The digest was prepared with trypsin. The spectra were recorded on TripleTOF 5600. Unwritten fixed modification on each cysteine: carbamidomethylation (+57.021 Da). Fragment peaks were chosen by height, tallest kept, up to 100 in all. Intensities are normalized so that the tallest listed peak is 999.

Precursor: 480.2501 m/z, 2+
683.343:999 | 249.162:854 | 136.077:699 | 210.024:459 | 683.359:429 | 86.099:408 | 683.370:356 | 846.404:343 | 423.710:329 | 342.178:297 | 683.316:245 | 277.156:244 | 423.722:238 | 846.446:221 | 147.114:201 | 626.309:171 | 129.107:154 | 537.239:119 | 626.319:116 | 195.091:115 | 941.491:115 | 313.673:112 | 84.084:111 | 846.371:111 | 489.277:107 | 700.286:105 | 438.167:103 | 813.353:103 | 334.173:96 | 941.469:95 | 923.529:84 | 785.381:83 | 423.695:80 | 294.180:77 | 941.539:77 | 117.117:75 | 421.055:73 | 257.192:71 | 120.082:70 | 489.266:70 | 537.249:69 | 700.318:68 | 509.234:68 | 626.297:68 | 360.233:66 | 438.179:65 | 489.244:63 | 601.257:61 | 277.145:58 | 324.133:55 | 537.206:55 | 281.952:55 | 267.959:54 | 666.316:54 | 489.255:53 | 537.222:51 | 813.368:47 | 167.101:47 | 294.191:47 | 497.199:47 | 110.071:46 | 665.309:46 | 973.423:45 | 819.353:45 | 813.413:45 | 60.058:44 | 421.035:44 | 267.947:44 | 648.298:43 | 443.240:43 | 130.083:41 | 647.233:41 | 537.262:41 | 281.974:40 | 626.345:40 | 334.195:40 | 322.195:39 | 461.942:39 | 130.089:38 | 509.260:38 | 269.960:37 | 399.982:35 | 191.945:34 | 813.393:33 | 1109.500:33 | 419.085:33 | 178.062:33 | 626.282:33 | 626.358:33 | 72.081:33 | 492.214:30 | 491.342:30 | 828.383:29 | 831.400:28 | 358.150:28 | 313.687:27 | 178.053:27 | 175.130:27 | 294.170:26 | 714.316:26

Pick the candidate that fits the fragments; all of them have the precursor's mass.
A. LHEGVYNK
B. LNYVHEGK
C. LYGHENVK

C.

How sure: 0.98
Peaks accounted for: 72.081 [imm(V)], 86.099 [imm(L/I)], 110.071 [imm(H)], 136.077 [imm(Y)], 147.114 [y1], 249.162 [a2], 277.156 [b2], 334.173 [b3], 342.178 [y6²⁺], 358.150 [int YGH], 423.710 [y7²⁺], 489.266 [y4], 626.319 [y5], 666.316 [y6-NH3], 683.343 [y6], 714.316 [b6], 813.393 [b7], 846.404 [y7]